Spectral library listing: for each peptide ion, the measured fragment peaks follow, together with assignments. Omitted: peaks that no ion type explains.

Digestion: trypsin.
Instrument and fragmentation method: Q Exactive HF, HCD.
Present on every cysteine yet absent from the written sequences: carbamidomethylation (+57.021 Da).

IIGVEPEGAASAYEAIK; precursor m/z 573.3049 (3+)
mz[101.0712]=8 = int. GA-28
mz[102.0554]=17 = Imm-E
mz[129.0661]=9 = int. GA
mz[129.1023]=35 = y1-18
mz[130.0863]=13 = y1-17
mz[131.0811]=19 = int. AS-28
mz[136.0756]=69 = Imm-Y
mz[147.1129]=25 = y1
mz[157.0970]=20 = int. GV
mz[159.0765]=8 = int. AS
mz[187.0713]=9 = int. EG
mz[199.1075]=12 = int. EP-28
mz[199.1803]=100 = a2
mz[201.1232]=9 = int. VE-28
mz[209.0918]=6 = int. EP-18
mz[227.1029]=23 = int. EP
mz[227.1750]=59 = b2
mz[229.1182]=26 = int. VE
mz[260.1970]=14 = y2
mz[284.1240]=24 = int. PEG
mz[284.1969]=15 = b3
mz[286.1396]=10 = int. GVE
mz[293.1128]=10 = int. YE
mz[331.2321]=18 = y3
mz[355.1606]=11 = int. PEGA
mz[355.2707]=6 = a4
mz[364.1500]=19 = int. AYE
mz[383.2640]=9 = b4
mz[399.2225]=13 = int. IGVE
mz[435.1855]=8 = int. AYEA
mz[460.2758]=13 = y4
mz[512.3044]=17 = b5
mz[594.7966]=7 = y12-18(2+)
mz[603.8019]=9 = y12(2+)
mz[604.3042]=9 = y12(2+) M+1
mz[623.3397]=25 = y5
mz[694.3741]=29 = y6
mz[777.4117]=9 = b8-18
mz[781.4070]=45 = y7
mz[795.4197]=11 = b8
mz[852.4445]=31 = y8
mz[866.4606]=9 = b9
mz[980.4966]=10 = y10
mz[1109.5559]=7 = y11
ID confidence: 0.99

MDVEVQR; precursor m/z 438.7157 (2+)
mz[101.0714]=4 = Imm-Q
mz[102.0555]=4 = Imm-E
mz[104.0533]=100 = Imm-M
mz[158.0924]=4 = y1-17
mz[175.1190]=34 = y1
mz[187.1071]=11 = int. DV-28
mz[201.1231]=13 = int. VE-28
mz[215.1019]=4 = int. DV
mz[219.0796]=32 = a2
mz[228.1343]=5 = int. VQ
mz[229.1179]=11 = int. VE
mz[247.0746]=65 = b2
mz[286.1509]=16 = y2-17
mz[303.1771]=10 = y2
mz[344.1444]=6 = int. DVE
mz[346.1436]=7 = b3
mz[385.2181]=5 = y3-17
mz[402.2454]=39 = y3
mz[513.2757]=5 = y4-18
mz[514.2648]=3 = y4-17
mz[531.2883]=50 = y4
mz[630.3561]=67 = y5
mz[727.3712]=3 = y6-18
mz[728.3599]=4 = y6-17
mz[745.3822]=82 = y6
ID confidence: 0.99

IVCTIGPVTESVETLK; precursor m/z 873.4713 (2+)
mz[133.0434]=52 = Imm-C(cam)
mz[147.1131]=12 = y1
mz[185.1647]=38 = a2
mz[213.1601]=37 = b2
mz[234.0908]=15 = int. CT-28
mz[244.0753]=28 = int. CT-18
mz[260.1077]=10 = int. VC
mz[262.0863]=21 = int. CT
mz[343.1441]=8 = int. VCT-18
mz[361.1524]=9 = int. VCT
mz[373.1904]=19 = b3
mz[456.2262]=28 = b4-18
mz[474.2404]=14 = b4
mz[676.3818]=12 = y6
mz[906.4796]=13 = y8
mz[1102.5986]=61 = y10
mz[1159.6194]=100 = y11
ID confidence: 0.99

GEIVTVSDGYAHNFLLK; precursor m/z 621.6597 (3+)
mz[102.0553]=13 = Imm-E
mz[110.0716]=12 = Imm-H
mz[120.0813]=15 = Imm-F
mz[129.1026]=26 = y1-18
mz[130.0864]=18 = y1-17
mz[136.0762]=17 = Imm-Y
mz[147.1128]=37 = y1
mz[159.0767]=48 = a2
mz[173.1288]=100 = int. VT-28
mz[183.1123]=13 = int. VT-18
mz[185.1648]=39 = int. IV-28
mz[187.0716]=82 = b2
mz[187.1072]=5 = int. VS
mz[201.1236]=49 = int. VT
mz[203.0667]=5 = int. SD
mz[213.1607]=11 = int. IV
mz[260.0881]=6 = int. SDG
mz[260.1968]=17 = y2
mz[272.1600]=12 = a3
mz[288.1560]=5 = int. TVS
mz[296.1978]=8 = int. IVT-18
mz[300.1560]=45 = b3
mz[314.2084]=6 = int. IVT
mz[373.2820]=6 = y3
mz[386.2283]=5 = y6(2+)
mz[500.2705]=4 = b5
mz[531.7897]=14 = y9(2+)
mz[632.8203]=32 = y11(2+)
mz[634.3915]=16 = y5
mz[682.3535]=17 = y12(2+)
mz[732.8764]=23 = y13(2+)
mz[771.4464]=19 = y6
mz[773.4128]=5 = y14-18(2+)
mz[1062.5714]=13 = y9
mz[1247.6133]=5 = y11-17
mz[1264.6360]=36 = y11
ID confidence: 0.99

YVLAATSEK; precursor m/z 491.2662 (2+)
mz[102.0554]=2 = Imm-E
mz[129.1024]=4 = y1-18
mz[130.0864]=2 = y1-17
mz[136.0758]=100 = Imm-Y
mz[143.0816]=1 = int. AA
mz[147.1129]=6 = y1
mz[157.1333]=4 = int. LA-28
mz[171.0761]=1 = int. TS-18
mz[173.0919]=2 = int. AT
mz[185.1284]=6 = int. LA
mz[185.1644]=3 = int. VL-28
mz[189.0875]=1 = int. TS
mz[213.1599]=2 = int. VL
mz[217.0815]=1 = int. SE
mz[235.1441]=80 = a2
mz[244.1296]=1 = int. AAT
mz[256.1643]=3 = int. LAA
mz[258.1455]=3 = y2-18
mz[263.1389]=22 = b2
mz[276.1562]=4 = y2
mz[345.1774]=1 = y3-18
mz[357.2148]=1 = int. LAAT
mz[363.1877]=11 = y3
mz[376.2231]=2 = b3
mz[446.2255]=1 = y4-18
mz[464.2352]=8 = y4
mz[517.2622]=2 = y5-18
mz[535.2723]=11 = y5
mz[606.3091]=19 = y6
mz[701.3853]=2 = y7-18
mz[719.3932]=41 = y7
mz[818.4629]=4 = y8
ID confidence: 0.99

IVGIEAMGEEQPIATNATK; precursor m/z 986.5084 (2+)
mz[129.1018]=11 = y1-18
mz[143.1180]=47 = int. GI-28
mz[147.1130]=15 = y1
mz[171.1129]=39 = int. GI
mz[185.1650]=66 = a2
mz[187.0712]=8 = int. GE
mz[201.0870]=7 = int. EA
mz[213.1598]=55 = b2
mz[243.1333]=9 = int. IE
mz[248.1600]=9 = y2
mz[258.1084]=7 = int. EQ
mz[270.1812]=99 = b3
mz[282.1826]=10 = int. PIA
mz[300.1553]=24 = int. GIE
mz[314.1705]=8 = int. IEA
mz[318.1115]=7 = int. MGE
mz[319.1974]=7 = y3
mz[355.2715]=32 = a4
mz[371.1902]=28 = int. GIEA
mz[383.2651]=13 = b4
mz[399.2239]=23 = int. VGIE
mz[433.2407]=25 = y4
mz[534.2861]=42 = y5
mz[583.3465]=8 = b6
mz[601.3059]=12 = y11(2+)
mz[605.3236]=45 = y6
mz[798.4365]=9 = y8-17
mz[815.4617]=100 = y8
mz[926.4946]=15 = y9-17
mz[943.5160]=15 = y9
mz[1072.5535]=22 = y10
mz[1201.5939]=13 = y11
mz[1258.6235]=70 = y12
mz[1389.6797]=37 = y13
mz[1460.7130]=34 = y14
mz[1589.7552]=35 = y15
mz[1759.8480]=12 = y17
ID confidence: 0.99